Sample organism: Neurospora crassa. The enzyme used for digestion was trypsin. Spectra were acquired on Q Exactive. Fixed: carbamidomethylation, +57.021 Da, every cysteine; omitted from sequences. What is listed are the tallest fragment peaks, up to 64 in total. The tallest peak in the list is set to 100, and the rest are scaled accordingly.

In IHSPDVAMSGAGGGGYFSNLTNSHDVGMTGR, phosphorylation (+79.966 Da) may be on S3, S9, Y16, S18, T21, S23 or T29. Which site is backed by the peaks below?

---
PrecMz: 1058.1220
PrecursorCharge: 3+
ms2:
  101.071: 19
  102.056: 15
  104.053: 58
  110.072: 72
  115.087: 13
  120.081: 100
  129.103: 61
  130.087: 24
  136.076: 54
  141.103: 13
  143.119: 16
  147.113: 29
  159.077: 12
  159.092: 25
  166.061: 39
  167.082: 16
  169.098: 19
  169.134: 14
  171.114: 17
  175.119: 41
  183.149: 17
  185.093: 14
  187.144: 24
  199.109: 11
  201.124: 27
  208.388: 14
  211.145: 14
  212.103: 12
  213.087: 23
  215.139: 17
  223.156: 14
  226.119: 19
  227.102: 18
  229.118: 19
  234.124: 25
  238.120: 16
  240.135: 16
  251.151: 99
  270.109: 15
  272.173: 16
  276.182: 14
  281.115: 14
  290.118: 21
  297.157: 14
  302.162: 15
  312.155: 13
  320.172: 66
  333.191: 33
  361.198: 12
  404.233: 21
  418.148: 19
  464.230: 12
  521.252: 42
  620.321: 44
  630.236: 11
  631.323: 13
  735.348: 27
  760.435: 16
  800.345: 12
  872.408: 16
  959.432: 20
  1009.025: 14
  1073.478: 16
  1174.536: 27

IHS[+79.9663]PDVAMSGAGGGGYFSNLTNSHDVGMTGR, with S3 as the site. Modification at S3 explains b(3) at 418.148, b(5) at 630.236 and b(7) at 800.345; modification at S9 does not. The ion evidence from b(3) at 418.148, b(5) at 630.236 and b(7) at 800.345 matches a modified S3 and not a modification on Y16. Evidence: b(3) at 418.148, b(5) at 630.236 and b(7) at 800.345. Fits S3. Does not fit S18.

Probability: 99%
What each peak is: 104.053 immonium M; 110.072 immonium H; 120.081 immonium F; 136.076 immonium Y; 143.119 internal VA-28; 159.077 internal TG; 171.114 internal VA; 175.119 y(1); 185.093 internal PD-28; 187.144 internal LT-28; 213.087 internal PD; 215.139 internal LT; 223.156 a(2); 251.151 b(2); 290.118 internal AMS; 312.155 internal PDV; 320.172 b(3)-98; 333.191 y(3); 418.148 b(3); 464.230 y(4); 521.252 y(5); 620.321 y(6); 630.236 b(5); 631.323 b(6)-98; 735.348 y(7); 800.345 b(7); 872.408 y(8); 959.432 y(9); 1073.478 y(10); 1174.536 y(11)